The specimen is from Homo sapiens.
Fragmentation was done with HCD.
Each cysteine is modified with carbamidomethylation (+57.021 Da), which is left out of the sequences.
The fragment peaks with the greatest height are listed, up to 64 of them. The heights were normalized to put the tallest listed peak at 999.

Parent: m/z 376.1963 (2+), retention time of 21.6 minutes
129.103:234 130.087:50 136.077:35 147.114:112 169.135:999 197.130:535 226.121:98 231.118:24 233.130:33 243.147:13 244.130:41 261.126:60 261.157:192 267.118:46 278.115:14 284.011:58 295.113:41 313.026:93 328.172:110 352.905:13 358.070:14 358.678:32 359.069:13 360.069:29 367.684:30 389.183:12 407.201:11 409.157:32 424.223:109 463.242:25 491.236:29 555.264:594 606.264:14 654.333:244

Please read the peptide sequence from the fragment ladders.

The 2+ precursor at m/z 376.1963 corresponds to a neutral mass of 750.378 Da.

y series | from C-terminus | start H2O + H+ (19.018):
y1 147.114: +128.096 = K
y2 261.157: +114.043 = N
y3 424.223: +163.066 = Y
y4 555.264: +131.041 = M
y5 654.333: +99.069 = V
Subtract the last y ion from the whole peptide (MH+): 97.05 = P

b series, N-terminal end first, starting from the mass of a proton (1.007):
b2 197.130: +196.123 = a mass that would fit P + V
b3 328.172: +131.042 = M
b4 491.236: +163.064 = Y
Subtracting water and the last b ion from MH+: 242.14 = a mass that would fit E + L/I, or K + N

The peptide assignment is PVMYNK, for which the calculated mass is 750.373 Da.

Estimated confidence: 99%
Fragment assignments:
| m/z | ion |
|---|---|
| 169.135 | a2 |
| 555.264 | y4 |
| 197.130 | b2 |
| 654.333 | y5 |
| 129.103 | y1-H2O |
| 261.157 | y2 |
| 147.114 | y1 |
| 328.172 | b3 |
| 424.223 | y3 |
| 130.087 | y1-NH3 |
| 267.118 | MY-CO internal |
| 295.113 | MY internal |
| 244.130 | y2-NH3 |
| 136.077 | immonium Y |
| 409.157 | MYN internal |
| 367.684 | prec-NH3++ |
| 491.236 | b4 |
| 463.242 | a4 |
| 231.118 | VM internal |
| 278.115 | YN internal |
| 243.147 | y2-H2O |